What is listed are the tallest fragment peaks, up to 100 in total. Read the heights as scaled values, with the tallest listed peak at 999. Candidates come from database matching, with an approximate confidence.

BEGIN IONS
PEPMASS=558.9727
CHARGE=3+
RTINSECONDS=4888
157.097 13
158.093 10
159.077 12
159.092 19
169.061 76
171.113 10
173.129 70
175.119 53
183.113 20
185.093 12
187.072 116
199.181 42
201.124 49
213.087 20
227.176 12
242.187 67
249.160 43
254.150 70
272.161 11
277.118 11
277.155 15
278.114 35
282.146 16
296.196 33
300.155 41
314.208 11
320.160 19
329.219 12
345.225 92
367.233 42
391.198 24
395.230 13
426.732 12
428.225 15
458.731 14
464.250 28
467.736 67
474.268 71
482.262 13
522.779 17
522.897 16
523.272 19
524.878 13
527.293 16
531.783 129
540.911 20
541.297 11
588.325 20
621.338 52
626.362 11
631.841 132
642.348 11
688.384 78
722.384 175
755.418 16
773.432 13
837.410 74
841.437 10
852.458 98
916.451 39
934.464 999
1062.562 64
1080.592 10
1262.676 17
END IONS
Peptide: EGIISLKPDTFEGLR
ID confidence: 99%
Competing matches: n/a
Mods: none
Monoisotopic mass: 1673.8988 Da
Backbone bonds with an ion: 13 of 14
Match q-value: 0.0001
Taxon: Chlamydomonas reinhardtii
Observed mass: 1673.896 Da
Marked peaks:
934.464	y8
722.384	y6
631.841	y11(2+)
531.783	y9(2+)
187.072	b2
345.225	y3
688.384	y12(2+)
169.061	b2-18
837.410	y7
474.268	y4
173.129	int(IS-28)
242.187	int(LK)
467.736	y8(2+)
1062.562	y9
175.119	y1
621.338	y5
201.124	int(IS)
199.181	int(II-28)
300.155	b3
916.451	y8-18
296.196	int(IIS-18)
588.325	y10(2+)
213.087	int(PD)
183.113	int(IS-18)
523.272	y9-17(2+)
522.779	y9-18(2+)
1262.676	y11
282.146	b3-18
458.731	y8-18(2+)
773.432	y14(2+)
395.230	b4-18
482.262	b5-18
227.176	int(II)
159.077	a2
185.093	int(PD-28)
329.219	int(SLK)
272.161	a3
314.208	int(IIS)
277.118	int(FE)
158.093	y1-17
171.113	int(GI)
Looks chimeric with: GVYLYNLPEVVSGHK, 3+, precursor 558.97. Ions: b2 157.097, b3 320.160, y4 428.225, y5 527.293, y6 626.362, y8 852.458

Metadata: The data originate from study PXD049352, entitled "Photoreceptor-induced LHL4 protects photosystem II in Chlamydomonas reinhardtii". Sample origin: Chlamydomonas reinhardtii. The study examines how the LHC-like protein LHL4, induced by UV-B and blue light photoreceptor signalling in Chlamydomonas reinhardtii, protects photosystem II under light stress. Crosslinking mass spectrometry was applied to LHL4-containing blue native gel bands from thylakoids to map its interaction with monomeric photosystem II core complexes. For digestion, trypsin was used. MS used: Orbitrap Exploris 480.